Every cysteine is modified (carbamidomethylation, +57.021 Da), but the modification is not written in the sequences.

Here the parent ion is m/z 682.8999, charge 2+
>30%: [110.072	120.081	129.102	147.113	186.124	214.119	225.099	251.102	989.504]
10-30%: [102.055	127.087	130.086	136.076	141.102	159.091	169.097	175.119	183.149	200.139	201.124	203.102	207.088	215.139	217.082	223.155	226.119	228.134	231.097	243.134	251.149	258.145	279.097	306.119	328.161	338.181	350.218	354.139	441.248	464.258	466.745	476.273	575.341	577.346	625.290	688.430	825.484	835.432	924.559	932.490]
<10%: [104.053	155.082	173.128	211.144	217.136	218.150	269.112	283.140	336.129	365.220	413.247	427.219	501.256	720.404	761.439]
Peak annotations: 147.11 (y1) | 476.27 (y4) | 575.34 (y5) | 688.43 (y6) | 825.48 (y7) | 413.25 (y7++) | 924.56 (y8) | 214.12 (b2) | 328.16 (b3) | 441.25 (b4) | 129.10 (y1-H2O) | 130.09 (y1-NH3) | 258.15 (y2-H2O) | 186.12 (a2) | 350.22 (int LVH) | 102.06 (imm. E) | 110.07 (imm. H)
Top hit: NVNLVHIVSLEK
How sure: 0.99
Close rivals: none
Modified residues: none
Formula: C61H105N17O18
Theoretical neutral mass: 1363.7823 Da
Mass error: +2.1 ppm
Bonds covered: 8 of 11
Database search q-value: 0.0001
Protein: Dolichyl-diphosphooligosaccharide--protein glycosyltransferase subunit 1 (NCU02541, Q7SHS3)
Residues: 53-64
Stretches of unproven order: N1-V2, S9-E11

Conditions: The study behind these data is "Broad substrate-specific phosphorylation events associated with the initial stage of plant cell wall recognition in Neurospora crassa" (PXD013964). organism=Neurospora crassa. Sample conditions: strain: FGSC 2489; genotype: wild type; medium: Vogel's salts, pre-grown on 2% sucrose; treatment: glucomannodextrins; dose: 2 mM; time: 2 minute. Digestion enzyme: trypsin. MS used: Q Exactive.